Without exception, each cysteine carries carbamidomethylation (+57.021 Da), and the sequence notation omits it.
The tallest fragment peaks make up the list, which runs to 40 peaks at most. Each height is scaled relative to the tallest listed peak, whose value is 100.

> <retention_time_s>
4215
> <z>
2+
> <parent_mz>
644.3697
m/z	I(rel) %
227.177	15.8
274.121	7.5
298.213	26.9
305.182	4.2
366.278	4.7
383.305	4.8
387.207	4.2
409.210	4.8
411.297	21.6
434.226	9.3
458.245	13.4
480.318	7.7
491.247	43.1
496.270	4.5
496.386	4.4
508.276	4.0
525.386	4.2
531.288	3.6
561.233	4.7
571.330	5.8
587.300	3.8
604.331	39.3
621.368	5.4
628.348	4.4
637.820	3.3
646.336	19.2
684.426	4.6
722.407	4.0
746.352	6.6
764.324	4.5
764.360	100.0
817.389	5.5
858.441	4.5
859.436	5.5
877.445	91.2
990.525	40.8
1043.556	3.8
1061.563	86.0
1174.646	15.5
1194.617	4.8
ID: ILALLCLGETGK - 99%
Chemical formula: C57H102N14O17S; Calculated mass: 1286.7268 Da; Share of listed intensity explained: 84%; Cleavages seen: 9 of 11
Peak identities: b2 = 227.177; int. LC = 274.121; b3 = 298.213; y3 = 305.182; a4 = 383.305; int. LLC = 387.207; b4 = 411.297; y4 = 434.226; int. ALLC = 458.245; y5 = 491.247; y10²⁺ = 531.288; y6-NH3 = 587.300; y6 = 604.331; y7-H2O = 746.352; y7 = 764.360; y8-H2O = 859.436; y8 = 877.445; y9 = 990.525; y10-H2O = 1043.556; y10 = 1061.563; y11 = 1174.646

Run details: The sample was obtained from Adineta vaga. The sample: material: whole animal soluble protein extract. Proteolysis was carried out with trypsin. Mass spectrometer used: timsTOF Pro.